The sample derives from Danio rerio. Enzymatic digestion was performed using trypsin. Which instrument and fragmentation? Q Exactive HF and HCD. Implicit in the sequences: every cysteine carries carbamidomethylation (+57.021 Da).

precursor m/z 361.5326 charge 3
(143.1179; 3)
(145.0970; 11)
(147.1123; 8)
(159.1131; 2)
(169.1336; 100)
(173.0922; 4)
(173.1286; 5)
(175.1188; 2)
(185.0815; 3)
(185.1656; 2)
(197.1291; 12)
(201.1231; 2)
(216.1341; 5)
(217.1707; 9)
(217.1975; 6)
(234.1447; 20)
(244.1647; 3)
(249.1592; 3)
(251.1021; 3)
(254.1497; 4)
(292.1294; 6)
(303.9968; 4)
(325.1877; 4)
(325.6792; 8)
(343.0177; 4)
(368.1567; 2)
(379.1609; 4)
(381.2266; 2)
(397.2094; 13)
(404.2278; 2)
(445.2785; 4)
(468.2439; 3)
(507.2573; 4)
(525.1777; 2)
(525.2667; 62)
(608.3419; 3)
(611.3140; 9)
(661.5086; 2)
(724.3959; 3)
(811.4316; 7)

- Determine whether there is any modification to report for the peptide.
  No, there is none to report.

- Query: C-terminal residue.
  Lysine, written K.

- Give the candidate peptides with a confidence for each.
  TAVSITEHPK
Confidence: confident, 99%

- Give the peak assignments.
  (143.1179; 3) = n/a
(145.0970; 11) = a2
(147.1123; 8) = y1
(159.1131; 2) = n/a
(169.1336; 100) = n/a
(173.0922; 4) = b2
(173.1286; 5) = n/a
(175.1188; 2) = n/a
(185.0815; 3) = n/a
(185.1656; 2) = n/a
(197.1291; 12) = n/a
(201.1231; 2) = n/a
(216.1341; 5) = n/a
(217.1707; 9) = n/a
(217.1975; 6) = n/a
(234.1447; 20) = n/a
(244.1647; 3) = y2
(249.1592; 3) = n/a
(251.1021; 3) = n/a
(254.1497; 4) = b3-H2O
(292.1294; 6) = n/a
(303.9968; 4) = n/a
(325.1877; 4) = n/a
(325.6792; 8) = n/a
(343.0177; 4) = n/a
(368.1567; 2) = n/a
(379.1609; 4) = n/a
(381.2266; 2) = y3
(397.2094; 13) = y7-H2O++
(404.2278; 2) = n/a
(445.2785; 4) = n/a
(468.2439; 3) = n/a
(507.2573; 4) = n/a
(525.1777; 2) = n/a
(525.2667; 62) = n/a
(608.3419; 3) = n/a
(611.3140; 9) = y5
(661.5086; 2) = n/a
(724.3959; 3) = y6
(811.4316; 7) = y7